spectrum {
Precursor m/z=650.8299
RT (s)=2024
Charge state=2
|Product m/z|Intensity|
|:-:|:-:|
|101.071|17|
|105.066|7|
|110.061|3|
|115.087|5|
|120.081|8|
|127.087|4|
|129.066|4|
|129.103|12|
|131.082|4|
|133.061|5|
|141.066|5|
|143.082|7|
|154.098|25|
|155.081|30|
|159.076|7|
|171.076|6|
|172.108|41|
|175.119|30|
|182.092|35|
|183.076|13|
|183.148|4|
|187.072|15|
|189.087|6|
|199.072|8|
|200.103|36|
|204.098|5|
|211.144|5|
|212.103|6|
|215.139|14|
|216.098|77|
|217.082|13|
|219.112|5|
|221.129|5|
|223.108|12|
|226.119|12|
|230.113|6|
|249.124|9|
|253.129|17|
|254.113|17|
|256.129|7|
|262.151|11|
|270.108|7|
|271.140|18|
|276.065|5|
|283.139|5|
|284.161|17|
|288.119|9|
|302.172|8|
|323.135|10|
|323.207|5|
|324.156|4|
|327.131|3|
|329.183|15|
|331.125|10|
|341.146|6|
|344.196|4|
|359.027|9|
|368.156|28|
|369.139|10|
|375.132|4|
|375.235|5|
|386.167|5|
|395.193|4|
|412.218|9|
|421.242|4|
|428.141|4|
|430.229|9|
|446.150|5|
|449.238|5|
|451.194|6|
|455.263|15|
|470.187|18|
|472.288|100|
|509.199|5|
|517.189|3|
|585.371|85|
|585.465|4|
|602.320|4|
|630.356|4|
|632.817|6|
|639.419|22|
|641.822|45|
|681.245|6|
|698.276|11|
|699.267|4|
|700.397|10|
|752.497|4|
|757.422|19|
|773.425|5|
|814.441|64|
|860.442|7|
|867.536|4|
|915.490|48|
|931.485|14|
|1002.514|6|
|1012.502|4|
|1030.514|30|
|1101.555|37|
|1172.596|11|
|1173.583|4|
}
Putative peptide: QAADTGGDIPLSR [99%]
Error: +2.6 ppm | Explained intensity: 70% | Bonds covered: 12 of 12 | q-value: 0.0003 | Measured neutral mass: 1299.645 Da | Stretches of unproven order: none
Matched peaks: 175.119 y1+, 262.151 y2+, 375.235 y3+, 472.288 y4+, 585.371 y5+, 700.397 y6+, 757.422 y7+, 814.441 y8+, 915.490 y9+, 1030.514 y10+, 1101.555 y11+, 1172.596 y12+, 200.103 b2+, 271.140 b3+, 386.167 b4+, 455.263 y4-NH3+, 449.238 y9-H2O++, 1012.502 y10-H2O+, 182.092 b2-H2O+, 183.076 b2-NH3+, 253.129 b3-H2O+, 254.113 b3-NH3+, 368.156 b4-H2O+, 369.139 b4-NH3+, 470.187 b5-NH3+, 698.276 b8-H2O+, 101.071 a1+, 172.108 a2+, 641.822 prec-H2O++, 115.087 AA-CO internal, 131.082 TG-CO internal, 141.066 TG-H2O internal, 143.082 AA internal, 159.076 TG internal, 183.148 IP-CO internal, 187.072 AD internal, 189.087 DT-CO internal, 199.072 DT-H2O internal, 211.144 IP internal, 216.098 TGG internal, 217.082 DT internal, 270.108 ADT-H2O internal, 288.119 ADT internal, 331.125 DTGG internal

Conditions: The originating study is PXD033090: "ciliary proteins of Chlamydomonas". Source organism: Chlamydomonas reinhardtii. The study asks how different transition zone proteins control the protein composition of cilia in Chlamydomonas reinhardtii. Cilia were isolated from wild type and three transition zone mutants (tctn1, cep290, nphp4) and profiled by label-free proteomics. Sample conditions: strain: 21gr (CC-1690, mt+); genotype: wild type; material: cilia. Digestion of the proteins employed trypsin. The instrument was Q Exactive HF, and the fragmentation method was HCD.